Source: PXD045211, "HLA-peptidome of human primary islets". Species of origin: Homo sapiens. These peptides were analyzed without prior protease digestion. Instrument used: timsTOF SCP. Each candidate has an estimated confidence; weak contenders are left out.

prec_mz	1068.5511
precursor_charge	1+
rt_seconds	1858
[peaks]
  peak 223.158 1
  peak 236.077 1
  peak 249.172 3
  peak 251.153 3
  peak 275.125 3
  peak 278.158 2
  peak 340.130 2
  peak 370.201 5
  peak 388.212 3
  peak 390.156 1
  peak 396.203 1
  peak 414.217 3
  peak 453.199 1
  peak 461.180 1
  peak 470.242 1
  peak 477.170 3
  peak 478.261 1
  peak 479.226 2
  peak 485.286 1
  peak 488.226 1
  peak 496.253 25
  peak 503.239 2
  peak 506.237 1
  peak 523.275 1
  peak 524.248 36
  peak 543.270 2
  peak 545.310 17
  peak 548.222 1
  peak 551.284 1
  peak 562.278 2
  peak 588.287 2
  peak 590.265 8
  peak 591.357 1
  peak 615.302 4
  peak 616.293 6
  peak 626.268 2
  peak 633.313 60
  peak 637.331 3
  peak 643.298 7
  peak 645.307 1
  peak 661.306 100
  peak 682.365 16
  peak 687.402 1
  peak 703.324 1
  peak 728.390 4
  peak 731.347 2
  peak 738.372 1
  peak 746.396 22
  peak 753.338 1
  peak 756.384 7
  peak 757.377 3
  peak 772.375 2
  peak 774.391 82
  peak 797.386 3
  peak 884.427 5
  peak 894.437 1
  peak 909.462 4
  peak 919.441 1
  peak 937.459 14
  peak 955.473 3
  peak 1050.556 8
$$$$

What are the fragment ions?
545.310 -> y4 | 682.365 -> y5 +H | 884.427 -> y7 +SD | 524.248 -> b5 | 661.306 -> b6 +H | 774.391 -> b7 +I | 937.459 -> b8 +Y | 506.237 -> b5-H2O | 643.298 -> b6-H2O | 756.384 -> b7-H2O | 919.441 -> b8-H2O | 496.253 -> a5 | 633.313 -> a6 | 746.396 -> a7 | 909.462 -> a8 | 223.158 -> HI-CO internal | 251.153 -> HI internal | 275.125 -> HH internal | 340.130 -> SDH internal | 388.212 -> HHI internal | 390.156 -> DHH internal | 414.217 -> HIY internal | 503.239 -> DHHI internal | 757.377 -> b7-H2O isotope

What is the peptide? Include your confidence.
ALSDHHIYL, firm, 99%